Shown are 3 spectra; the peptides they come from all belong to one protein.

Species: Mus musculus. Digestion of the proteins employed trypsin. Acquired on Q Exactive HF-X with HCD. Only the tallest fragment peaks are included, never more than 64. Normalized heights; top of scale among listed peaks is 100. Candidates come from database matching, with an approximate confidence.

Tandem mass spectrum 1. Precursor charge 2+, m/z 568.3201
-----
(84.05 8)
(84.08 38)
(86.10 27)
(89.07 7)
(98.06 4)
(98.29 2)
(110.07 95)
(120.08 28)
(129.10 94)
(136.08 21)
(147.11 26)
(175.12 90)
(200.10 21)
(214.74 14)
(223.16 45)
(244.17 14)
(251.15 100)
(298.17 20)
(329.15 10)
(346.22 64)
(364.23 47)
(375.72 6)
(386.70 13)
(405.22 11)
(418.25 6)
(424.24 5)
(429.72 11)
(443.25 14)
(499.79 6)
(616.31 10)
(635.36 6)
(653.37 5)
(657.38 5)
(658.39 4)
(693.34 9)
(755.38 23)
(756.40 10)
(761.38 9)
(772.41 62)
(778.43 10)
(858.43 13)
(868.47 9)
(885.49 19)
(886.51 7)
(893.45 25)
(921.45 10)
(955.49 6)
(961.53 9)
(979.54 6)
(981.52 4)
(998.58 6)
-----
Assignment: HLIPQESRR
Match confidence: 99%
Annotation: 251.15 (b2), 110.07 (imm. H), 175.12 (y1), 346.22 (b3-18), 772.41 (y6), 364.23 (b3), 223.16 (a2), 86.10 (imm. L/I), 755.38 (y6-17), 885.49 (y7), 443.25 (y7^2+), 386.70 (y6^2+), 868.47 (y7-17), 961.53 (b8), 84.05 (imm. E-18), 998.58 (y8), 499.79 (y8^2+), 418.25 (y3)

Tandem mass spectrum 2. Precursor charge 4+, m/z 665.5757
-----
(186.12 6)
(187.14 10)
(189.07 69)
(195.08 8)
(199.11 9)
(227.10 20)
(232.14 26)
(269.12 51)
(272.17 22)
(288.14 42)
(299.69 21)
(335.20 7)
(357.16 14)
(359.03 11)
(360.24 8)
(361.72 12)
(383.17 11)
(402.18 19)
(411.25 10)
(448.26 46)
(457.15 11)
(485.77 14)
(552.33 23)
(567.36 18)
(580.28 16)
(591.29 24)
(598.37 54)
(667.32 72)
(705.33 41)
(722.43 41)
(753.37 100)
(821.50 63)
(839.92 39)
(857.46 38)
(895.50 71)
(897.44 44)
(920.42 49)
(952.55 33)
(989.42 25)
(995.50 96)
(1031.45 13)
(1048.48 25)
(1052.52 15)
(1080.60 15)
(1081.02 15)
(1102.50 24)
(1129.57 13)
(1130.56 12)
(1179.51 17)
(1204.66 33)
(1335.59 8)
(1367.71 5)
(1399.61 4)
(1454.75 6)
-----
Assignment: MGVNPGNPVDSHSYPHIQNSKQPR
Match confidence: 99%
Annotation: 753.37 (y20^3+), 995.50 (y17^2+), 189.07 (b2), 269.12 (internal-NPG), 897.44 (y15^2+), 288.14 (b3), 839.92 (y14^2+), 857.46 (y7), 1204.66 (y10), 272.17 (y2), 402.18 (b4), 1052.52 (y18^2+), 485.77 (y8^2+), 1129.57 (y20^2+), 383.17 (internal-NPGN), 1454.75 (y12), 1367.71 (y11)
Apparently also in the isolation window: FKQEPEDDLPEAPPKTR (3+), giving 598.37 (y5), 895.50 (y8), 989.42 (b8), 1102.50 (b9)

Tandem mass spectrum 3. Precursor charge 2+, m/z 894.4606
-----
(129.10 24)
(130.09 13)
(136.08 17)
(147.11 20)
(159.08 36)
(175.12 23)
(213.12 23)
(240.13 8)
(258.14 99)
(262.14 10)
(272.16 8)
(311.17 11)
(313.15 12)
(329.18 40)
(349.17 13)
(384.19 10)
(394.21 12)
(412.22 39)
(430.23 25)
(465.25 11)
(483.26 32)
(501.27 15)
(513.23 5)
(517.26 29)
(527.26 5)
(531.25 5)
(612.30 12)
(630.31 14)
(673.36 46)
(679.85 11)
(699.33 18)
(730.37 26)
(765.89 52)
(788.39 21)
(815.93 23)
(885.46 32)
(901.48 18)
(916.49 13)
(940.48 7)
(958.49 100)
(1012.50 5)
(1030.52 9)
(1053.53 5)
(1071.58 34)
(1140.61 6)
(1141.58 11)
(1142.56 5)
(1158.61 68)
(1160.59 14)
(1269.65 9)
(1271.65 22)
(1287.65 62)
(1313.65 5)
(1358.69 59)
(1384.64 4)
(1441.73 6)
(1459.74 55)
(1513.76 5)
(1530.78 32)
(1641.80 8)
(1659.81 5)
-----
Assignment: SAVATAESLGLDRPASDK
Match confidence: 99%
Annotation: 958.49 (y9), 258.14 (b3), 1158.61 (y11), 1287.65 (y12), 1358.69 (y13), 1459.74 (y14), 765.89 (y15^2+), 673.36 (y6), 329.18 (b4), 412.22 (b5-18), 159.08 (b2), 1071.58 (y10), 885.46 (parent-18^2+), 1530.78 (y15), 483.26 (b6-18), 517.26 (y5), 730.37 (y14^2+), 430.23 (b5), 129.10 (y1-18), 1271.65 (b13), 788.39 (y7), 147.11 (y1), 901.48 (y8), 699.33 (b8-18), 501.27 (b6), 630.31 (b7), 349.17 (y3), 130.09 (y1-17), 612.30 (b7-18), 679.85 (y13^2+), 1141.58 (y11-17), 311.17 (b4-18), 262.14 (y2), 1269.65 (y12-18), 240.13 (b3-18), 1641.80 (b17), 940.48 (y9-18), 1441.73 (y14-18), 1140.61 (y11-18), 1513.76 (y15-17)

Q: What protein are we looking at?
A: BCL-6 corepressor (Bcor, Q8CGN4).